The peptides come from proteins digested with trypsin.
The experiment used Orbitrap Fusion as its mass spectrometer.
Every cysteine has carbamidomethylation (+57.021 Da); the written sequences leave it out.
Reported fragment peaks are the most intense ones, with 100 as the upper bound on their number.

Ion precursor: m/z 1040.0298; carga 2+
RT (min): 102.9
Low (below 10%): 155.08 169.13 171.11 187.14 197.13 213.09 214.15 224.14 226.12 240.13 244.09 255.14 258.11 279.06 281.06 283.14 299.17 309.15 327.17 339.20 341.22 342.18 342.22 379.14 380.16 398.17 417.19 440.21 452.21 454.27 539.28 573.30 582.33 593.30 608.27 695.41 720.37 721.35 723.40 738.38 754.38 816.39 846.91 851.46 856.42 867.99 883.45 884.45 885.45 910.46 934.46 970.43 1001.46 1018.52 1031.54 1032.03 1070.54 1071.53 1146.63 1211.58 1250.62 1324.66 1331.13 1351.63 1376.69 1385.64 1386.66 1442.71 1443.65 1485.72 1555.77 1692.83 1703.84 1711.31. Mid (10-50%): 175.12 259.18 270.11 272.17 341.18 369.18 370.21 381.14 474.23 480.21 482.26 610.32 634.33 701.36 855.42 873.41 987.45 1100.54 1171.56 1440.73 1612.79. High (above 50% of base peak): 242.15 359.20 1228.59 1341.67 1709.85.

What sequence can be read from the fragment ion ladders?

Precursor (2+) at m/z 1040.0298: neutral mass 2078.045 Da.

y ladder from the C-terminus, baseline water + proton = 19.018:
y1 175.12: +156.10 = R
y2 272.17: +97.05 = P
y3 359.20: +87.03 = S
y4 474.23: +115.03 = D
y5 573.30: +99.07 = V
y6 701.36: +128.06 = Q
y7 816.39: +115.03 = D
y8 873.41: +57.02 = G
y9 987.45: +114.04 = N
y10 1100.54: +113.09 = L/I
y11 1171.56: +71.02 = A
y12 1228.59: +57.03 = G
y13 1341.67: +113.08 = L/I
y14 1440.73: +99.06 = V
y15 1555.77: +115.04 = D
y16 1612.79: +57.02 = G
y17 1709.85: +97.06 = P
From: last y ion; to: whole peptide (MH+); difference: 369.20 = an open gap

b series, reading in from the N-terminus, initial value a proton (1.007):
b? 242.15: +241.14 = a gap (could be L/I + Q, in either order)
b? 370.21: +128.06 = Q
b? 738.38: +368.17 = an open gap
b? 851.46: +113.08 = L/I

Sequence with mass gaps: [241.14]QPGDVLGALNGDQVDSPR. L = Leu or Ile.

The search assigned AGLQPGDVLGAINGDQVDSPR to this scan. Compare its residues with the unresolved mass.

AGL weighs 241.143, for the gap of 241.14.
The peptide's calculated mass is 2078.039 Da.

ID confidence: 0.99
Fragment assignments:
175.12  y1
272.17  y2
359.20  y3
474.23  y4
573.30  y5
701.36  y6
816.39  y7
873.41  y8
987.45  y9
1100.54  y10
1171.56  y11
1228.59  y12
1341.67  y13
1440.73  y14
1555.77  y15
1612.79  y16
1709.85  y17
855.42  y17(2+)
242.15  b3
370.21  b4
738.38  b8
851.46  b9
255.14  y2-NH3
342.18  y3-NH3
970.43  y9-NH3
1211.58  y12-NH3
1692.83  y17-NH3
846.91  y17-NH3(2+)
910.46  y18-H2O(2+)
224.14  b3-H2O
720.37  b8-H2O
721.35  b8-NH3
214.15  a3
342.22  a4
155.08  internal PG
171.11  internal GL
226.12  internal QP
244.09  internal DQ
270.11  internal PGD
283.14  internal QPG
299.17  internal GLQ
339.20  internal LQP
341.22  internal VLGA
369.18  internal PGDV
398.17  internal QPGD
482.26  internal PGDVL
539.28  internal PGDVLG